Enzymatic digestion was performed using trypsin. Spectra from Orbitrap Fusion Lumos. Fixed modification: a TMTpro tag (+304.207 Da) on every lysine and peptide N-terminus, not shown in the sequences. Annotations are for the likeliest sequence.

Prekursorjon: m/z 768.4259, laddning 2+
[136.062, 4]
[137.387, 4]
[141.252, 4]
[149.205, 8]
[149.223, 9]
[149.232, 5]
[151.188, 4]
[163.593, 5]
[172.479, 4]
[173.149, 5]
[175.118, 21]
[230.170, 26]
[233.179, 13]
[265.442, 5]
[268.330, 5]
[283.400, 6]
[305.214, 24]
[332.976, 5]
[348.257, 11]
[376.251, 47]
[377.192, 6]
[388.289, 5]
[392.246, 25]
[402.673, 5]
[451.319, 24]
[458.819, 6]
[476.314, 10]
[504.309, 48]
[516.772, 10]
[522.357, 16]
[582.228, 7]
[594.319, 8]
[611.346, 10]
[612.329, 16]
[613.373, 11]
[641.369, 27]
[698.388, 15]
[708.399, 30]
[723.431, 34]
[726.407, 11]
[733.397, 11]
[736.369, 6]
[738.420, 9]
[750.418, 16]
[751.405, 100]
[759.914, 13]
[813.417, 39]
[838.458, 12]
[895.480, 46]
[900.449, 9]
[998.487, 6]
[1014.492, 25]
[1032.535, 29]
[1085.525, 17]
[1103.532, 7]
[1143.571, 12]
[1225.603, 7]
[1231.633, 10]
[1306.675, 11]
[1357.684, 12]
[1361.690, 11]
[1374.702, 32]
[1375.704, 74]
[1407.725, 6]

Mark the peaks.
y1 at 451.319, y2 at 522.357, y4 at 723.431, y5 at 838.458, y6 at 895.480, y7 at 1032.535, y7(2+) at 516.772, b1 at 376.251, b2 at 504.309, b3 at 641.369, b4 at 698.388, b5 at 813.417, b6 at 900.449, b7 at 1014.492, b8 at 1085.525, y8-NH3 at 1143.571, a1 at 348.257, a2 at 476.314, a3 at 613.373, p-NH3(2+) at 759.914, tag ion at 305.214

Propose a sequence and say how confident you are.
AQHGDSNAK (almost certain, 99%)

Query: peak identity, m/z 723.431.
You are looking at y4 at m/z 723.431, which corresponds to the last 4 residues (SNAK), charge 1+.

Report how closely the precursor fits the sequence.
The m/z should be 768.4247 in theory, so the error is +1.5 ppm.

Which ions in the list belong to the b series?
b1, b2, b3, b4, b5, b6, b7 and b8.

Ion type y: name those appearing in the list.
y1, y2, y4, y5, y6 and y7.